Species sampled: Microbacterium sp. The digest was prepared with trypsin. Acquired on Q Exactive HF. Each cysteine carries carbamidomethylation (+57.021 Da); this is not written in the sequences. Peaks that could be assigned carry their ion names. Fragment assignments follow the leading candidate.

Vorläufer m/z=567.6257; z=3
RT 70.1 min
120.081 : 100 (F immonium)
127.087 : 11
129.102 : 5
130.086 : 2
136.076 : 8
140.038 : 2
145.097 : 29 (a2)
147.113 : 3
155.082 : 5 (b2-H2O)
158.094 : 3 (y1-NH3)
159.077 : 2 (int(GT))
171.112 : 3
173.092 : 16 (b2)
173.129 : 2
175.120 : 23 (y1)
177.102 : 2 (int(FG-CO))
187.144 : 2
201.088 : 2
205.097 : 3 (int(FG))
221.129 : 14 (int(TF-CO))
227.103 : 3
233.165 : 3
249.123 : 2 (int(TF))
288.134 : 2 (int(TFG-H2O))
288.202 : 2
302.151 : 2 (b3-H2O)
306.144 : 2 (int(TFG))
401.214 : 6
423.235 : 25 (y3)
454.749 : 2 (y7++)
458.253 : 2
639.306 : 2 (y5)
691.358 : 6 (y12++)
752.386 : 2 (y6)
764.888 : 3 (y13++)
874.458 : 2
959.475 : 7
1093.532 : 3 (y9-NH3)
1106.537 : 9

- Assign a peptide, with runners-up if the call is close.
  ATFGTLSDRLTDTFR
Certainty: almost certain, 99%

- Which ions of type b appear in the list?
  b2.

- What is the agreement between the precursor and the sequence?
  Against the calculated m/z of 567.6249, the error is +1.4 ppm.

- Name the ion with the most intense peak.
  Ion: F immonium. m/z: 120.081. Corresponds to the immonium ion of phenylalanine.

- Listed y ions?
  y1, y3, y5, y6, y7, y12 and y13.